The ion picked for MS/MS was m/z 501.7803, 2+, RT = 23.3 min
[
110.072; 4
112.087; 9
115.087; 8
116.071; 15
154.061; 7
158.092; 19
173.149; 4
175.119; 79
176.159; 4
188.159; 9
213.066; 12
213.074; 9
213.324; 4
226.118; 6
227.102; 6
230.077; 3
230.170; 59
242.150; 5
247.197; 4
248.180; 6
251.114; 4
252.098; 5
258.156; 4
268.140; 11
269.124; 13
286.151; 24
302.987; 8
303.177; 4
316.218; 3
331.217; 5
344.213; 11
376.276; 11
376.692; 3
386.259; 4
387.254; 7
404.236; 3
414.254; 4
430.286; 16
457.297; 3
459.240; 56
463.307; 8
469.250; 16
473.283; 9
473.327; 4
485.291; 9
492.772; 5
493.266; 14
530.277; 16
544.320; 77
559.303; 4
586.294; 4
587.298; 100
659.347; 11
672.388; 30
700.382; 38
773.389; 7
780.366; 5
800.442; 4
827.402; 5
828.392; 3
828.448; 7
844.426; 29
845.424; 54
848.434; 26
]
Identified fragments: [(175.119, "y1"), (303.177, "y2"), (473.283, "y4"), (544.320, "y5"), (659.347, "y6"), (344.213, "b1"), (459.240, "b2"), (530.277, "b3"), (587.298, "b4"), (700.382, "b5"), (828.448, "b6"), (158.092, "y1-NH3"), (286.151, "y2-NH3"), (316.218, "a1"), (559.303, "a4"), (672.388, "a5"), (800.442, "a6"), (492.772, "precursor-H2O²⁺"), (493.266, "precursor-NH3²⁺"), (242.150, "int IQ"), (112.087, "immonium R-NH3"), (230.170, "cleaved tag")]
Best hit: (+229.16)-NDAGIQR [high]
Calculated monoisotopic mass: 1001.5457 Da
Error: +0.3 ppm
Share of listed intensity explained: 61%
Protein's organism: Equus caballus
Measured neutral mass: 1001.546 Da
Residues whose order the peaks leave open: none

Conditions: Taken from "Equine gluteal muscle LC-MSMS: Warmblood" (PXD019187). Sample from Equus caballus. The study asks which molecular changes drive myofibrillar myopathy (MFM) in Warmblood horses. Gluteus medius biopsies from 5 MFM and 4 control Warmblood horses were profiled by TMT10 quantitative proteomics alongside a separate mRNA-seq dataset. Recorded for this sample: strain: Warmblood; material: gluteus medius muscle; mixed groups: myofibrillar myopathy and control horses in one TMT10 set; extract: RIPA buffer protein extract, tryptic peptides. The sample was digested using trypsin. Source instrument: Q Exactive HF.